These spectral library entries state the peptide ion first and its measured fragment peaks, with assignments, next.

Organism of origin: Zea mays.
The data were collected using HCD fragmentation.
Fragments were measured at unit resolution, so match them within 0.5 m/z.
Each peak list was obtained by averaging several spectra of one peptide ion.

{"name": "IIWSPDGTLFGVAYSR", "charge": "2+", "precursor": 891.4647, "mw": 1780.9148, "peakList": [[500.20, 23.6, "b4"], [652.30, 31.5, "y6"], [799.39, 32.3, "y7"], [912.43, 21.5, "y8"], [1070.51, 39.0, "y10"], [1185.52, 18.6, "y11"], [1282.59, 100.0, "y12"], [1283.57, 52.2, "y12 13C"], [1369.69, 34.4, "y13"], [1370.70, 23.6, "y13 13C"], [1555.76, 15.6, "y14"], [1556.75, 13.7, "y14 13C"]]}
Match probability: 0.99

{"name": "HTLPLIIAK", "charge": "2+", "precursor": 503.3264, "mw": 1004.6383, "peakList": [[110.21, 66.4], [120.16, 72.5], [129.14, 71.2, "y1-18"], [130.10, 49.1], [136.09, 34.1], [147.09, 61.2, "y1"], [173.12, 24.9], [175.11, 39.5], [183.12, 25.5], [185.14, 27.9], [187.10, 28.6], [200.15, 25.6, "y2-18"], [201.06, 32.8], [211.08, 57.2, "a2"], [218.10, 74.0, "y2"], [219.10, 24.6], [228.12, 32.8], [239.05, 69.8, "b2"], [288.10, 34.1], [290.06, 32.1], [299.06, 26.4], [324.19, 44.4, "a3"], [331.15, 33.2, "y3"], [437.27, 27.1], [444.31, 26.8, "y4"], [446.31, 24.3], [494.39, 100.0, "parent-18^2"], [518.26, 29.9], [544.30, 30.3, "b5-18"], [559.30, 25.1], [562.28, 57.0, "b5"], [575.32, 25.2], [654.41, 43.5, "y6"], [657.34, 49.9, "b6-18"], [675.37, 68.5, "b6"], [676.32, 57.3], [777.38, 48.6], [778.27, 34.7], [788.48, 23.3, "b7"], [868.50, 26.8, "y8"]]}
Match probability: 0.99